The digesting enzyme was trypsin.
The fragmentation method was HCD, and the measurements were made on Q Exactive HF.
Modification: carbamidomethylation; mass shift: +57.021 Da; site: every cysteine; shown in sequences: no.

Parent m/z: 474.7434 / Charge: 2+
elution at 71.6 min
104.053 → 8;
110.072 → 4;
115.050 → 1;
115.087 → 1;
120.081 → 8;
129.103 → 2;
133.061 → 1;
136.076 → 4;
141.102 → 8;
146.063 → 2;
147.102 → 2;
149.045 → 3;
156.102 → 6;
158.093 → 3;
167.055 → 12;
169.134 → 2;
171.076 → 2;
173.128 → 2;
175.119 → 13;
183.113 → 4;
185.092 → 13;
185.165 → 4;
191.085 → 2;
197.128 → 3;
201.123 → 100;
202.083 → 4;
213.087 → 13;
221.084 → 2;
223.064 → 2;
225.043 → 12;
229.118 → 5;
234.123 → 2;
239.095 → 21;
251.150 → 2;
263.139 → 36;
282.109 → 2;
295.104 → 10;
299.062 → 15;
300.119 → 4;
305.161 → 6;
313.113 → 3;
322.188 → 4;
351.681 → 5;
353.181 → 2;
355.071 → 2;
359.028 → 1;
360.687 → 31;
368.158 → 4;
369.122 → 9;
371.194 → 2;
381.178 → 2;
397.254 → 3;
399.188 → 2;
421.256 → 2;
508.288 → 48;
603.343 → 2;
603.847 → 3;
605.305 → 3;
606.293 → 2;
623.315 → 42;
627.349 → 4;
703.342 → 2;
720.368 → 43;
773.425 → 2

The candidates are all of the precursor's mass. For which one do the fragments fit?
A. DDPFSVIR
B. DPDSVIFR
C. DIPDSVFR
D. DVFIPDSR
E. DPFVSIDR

C
Series b and y, matched ions: 1 for A, 3 for B, 8 for C, 1 for D and 2 for E.

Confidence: confident
Fragment ions:
175.119 → y1
322.188 → y2
421.256 → y3
508.288 → y4
623.315 → y5
720.368 → y6
360.687 → y6++
229.118 → b2
158.093 → y1-NH3
305.161 → y2-NH3
605.305 → y5-H2O
606.293 → y5-NH3
703.342 → y6-NH3
351.681 → y6-H2O++
201.123 → a2
185.092 → int(PD-CO)
213.087 → int(PD)
282.109 → int(PDS-H2O)
300.119 → int(PDS)
399.188 → int(PDSV)
120.081 → immonium F